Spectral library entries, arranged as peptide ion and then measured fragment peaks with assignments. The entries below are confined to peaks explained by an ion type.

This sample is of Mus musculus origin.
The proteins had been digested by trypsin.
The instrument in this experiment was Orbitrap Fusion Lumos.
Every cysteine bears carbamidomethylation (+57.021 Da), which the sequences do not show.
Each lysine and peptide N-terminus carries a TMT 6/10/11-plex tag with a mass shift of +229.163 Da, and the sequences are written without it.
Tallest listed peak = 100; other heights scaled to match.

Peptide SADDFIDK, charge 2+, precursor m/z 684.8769
120.081;4 "imm F"
230.171;100 "intact tag"
289.208;8 "a1"
302.099;2 "int. ADD"
317.203;15 "b1"
360.246;6 "a2"
367.230;2 "y4-H2O²⁺"
376.277;71 "y1"
388.241;7 "b2"
491.304;17 "y2"
503.268;28 "b3"
600.284;3 "b4-H2O"
604.388;8 "y3"
618.295;62 "b4"
675.870;3 "precursor-H2O²⁺"
737.369;6 "a5"
751.457;19 "y4"
765.364;23 "b5"
850.454;5 "a6"
866.484;11 "y5"
878.448;10 "b6"
981.511;3 "y6"
993.475;20 "b7"
1052.549;4 "y7"
ID confidence: confident

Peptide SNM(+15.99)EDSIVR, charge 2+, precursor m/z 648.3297
158.093;16 "y1-NH3"
175.119;65 "y1"
230.171;60 "intact tag"
257.161;13 "y2-NH3"
274.189;5 "y2"
317.203;12 "b1"
403.251;19 "a2"
431.246;7 "b2"
474.304;50 "y4"
514.282;7 "b3-CH4SO"
571.322;5 "y5-H2O"
578.282;7 "b3"
616.328;100 "precursor-CH4SO²⁺"
700.365;7 "y6-H2O"
758.353;34 "b5-CH4SO"
822.354;6 "b5"
845.385;31 "b6-CH4SO"
909.384;6 "b6"
958.470;10 "b7-CH4SO"
ID confidence: confident

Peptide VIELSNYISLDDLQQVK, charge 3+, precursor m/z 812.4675
136.076;92 "imm Y"
173.129;25 "int. LS-CO"
183.113;7 "int. LS-H2O"
201.124;25 "int. LS"
202.083;5 "int. SN"
229.119;3 "int. LD"
230.171;48 "intact tag"
231.061;3 "int. DD"
242.151;3 "int. LQ"
257.125;4 "int. QQ"
298.141;4 "int. SLD-H2O"
301.244;13 "a1"
316.151;6 "int. SLD"
329.240;31 "b1"
344.146;11 "int. LDD"
376.277;100 "y1"
431.178;9 "int. SLDD"
442.324;26 "b2"
475.345;59 "y2"
543.372;8 "a3"
571.366;79 "b3"
585.393;3 "y3-H2O"
586.377;14 "y3-NH3"
603.404;34 "y3"
656.456;6 "a4"
684.451;42 "b4"
713.452;4 "y4-H2O"
714.436;13 "y4-NH3"
731.463;20 "y4"
753.472;23 "b5-H2O"
771.483;43 "b5"
844.547;8 "y5"
857.531;14 "a6"
867.515;23 "b6-H2O"
885.526;88 "b6"
959.573;6 "y6"
1020.595;16 "a7"
1048.589;39 "b7"
1057.576;3 "y7-NH3"
1074.600;8 "y7"
1161.675;8 "b8"
1162.677;9 "b8+i"
1230.694;7 "b9-H2O"
1231.697;7 "b9-H2O+i"
1274.718;7 "y9"
ID confidence: confident

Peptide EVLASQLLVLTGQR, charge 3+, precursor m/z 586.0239
158.093;8 "y1-NH3"
175.119;20 "y1"
230.171;87 "intact tag"
359.214;14 "b1"
360.200;15 "y3"
430.287;7 "a2"
444.221;10 "y4-NH3"
458.282;39 "b2"
461.248;28 "y4"
543.372;8 "a3"
571.367;100 "b3"
574.332;39 "y5"
642.404;50 "b4"
673.401;52 "y6"
711.425;23 "b5-H2O"
729.436;20 "b5"
786.485;32 "y7"
829.500;8 "a6"
839.484;22 "b6-H2O"
857.495;49 "b6"
899.567;11 "y8"
970.579;13 "b7"
ID confidence: confident